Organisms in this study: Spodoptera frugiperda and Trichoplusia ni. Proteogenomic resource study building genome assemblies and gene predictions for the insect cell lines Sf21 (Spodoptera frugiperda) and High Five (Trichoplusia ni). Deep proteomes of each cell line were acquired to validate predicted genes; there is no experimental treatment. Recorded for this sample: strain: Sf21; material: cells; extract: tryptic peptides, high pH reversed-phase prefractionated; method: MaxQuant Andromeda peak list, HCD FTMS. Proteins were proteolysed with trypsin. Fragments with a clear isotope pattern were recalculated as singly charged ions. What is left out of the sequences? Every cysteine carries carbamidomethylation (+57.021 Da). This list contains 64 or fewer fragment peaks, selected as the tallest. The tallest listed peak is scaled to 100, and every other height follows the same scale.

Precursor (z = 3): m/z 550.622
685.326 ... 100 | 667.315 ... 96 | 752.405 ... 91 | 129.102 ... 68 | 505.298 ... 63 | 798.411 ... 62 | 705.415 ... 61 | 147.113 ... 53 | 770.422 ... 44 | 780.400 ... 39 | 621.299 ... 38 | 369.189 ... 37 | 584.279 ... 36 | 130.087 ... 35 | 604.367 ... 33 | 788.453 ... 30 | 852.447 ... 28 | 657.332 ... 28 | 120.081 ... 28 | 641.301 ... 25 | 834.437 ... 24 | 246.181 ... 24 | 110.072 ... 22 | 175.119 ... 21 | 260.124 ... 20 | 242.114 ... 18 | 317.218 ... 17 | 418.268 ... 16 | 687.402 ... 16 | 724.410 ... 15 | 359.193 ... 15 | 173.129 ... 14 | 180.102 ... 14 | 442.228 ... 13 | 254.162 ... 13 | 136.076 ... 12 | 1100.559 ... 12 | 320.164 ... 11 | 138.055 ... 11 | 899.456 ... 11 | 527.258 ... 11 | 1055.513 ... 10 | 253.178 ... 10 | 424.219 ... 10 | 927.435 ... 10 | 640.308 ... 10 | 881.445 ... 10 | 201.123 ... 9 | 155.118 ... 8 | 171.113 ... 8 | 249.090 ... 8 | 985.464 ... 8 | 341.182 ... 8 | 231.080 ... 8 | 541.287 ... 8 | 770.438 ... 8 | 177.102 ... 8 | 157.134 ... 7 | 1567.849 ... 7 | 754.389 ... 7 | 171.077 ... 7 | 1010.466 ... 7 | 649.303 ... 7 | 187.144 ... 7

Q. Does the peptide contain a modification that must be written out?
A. Yes; oxidation on M9.

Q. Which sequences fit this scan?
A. RPDGTGTLM(+15.99)TVSTAVK (confidence 99%)

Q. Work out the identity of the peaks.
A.
y1-H2O+	129.102
y1-NH3+	130.087
y1+	147.113
int(AV)	171.113
y4-NH3++	201.123
int(M(+15.99)T-H2O)	231.080
int(TGT-H2O)	242.114
y2+	246.181
int(M(+15.99)T)	249.090
b2+	254.162
int(TGT)	260.124
y3+	317.218
int(VSTA)	359.193
b3+	369.189
y4+	418.268
y5+	505.298
b5+	527.258
b6+	584.279
y6+	604.367
a7+	657.332
b7+	685.326
y7-H2O+	687.402
y7+	705.415
b8-H2O+	780.400
y8-CH4SO+	788.453
b8+	798.411
y8-H2O+	834.437
y8+	852.447
b9-CH4SO+	881.445
b9-H2O+	927.435

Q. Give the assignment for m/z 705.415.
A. The peak at m/z 705.415 belongs to y7+, i.e. the last 7 residues (TVSTAVK), charge 1+.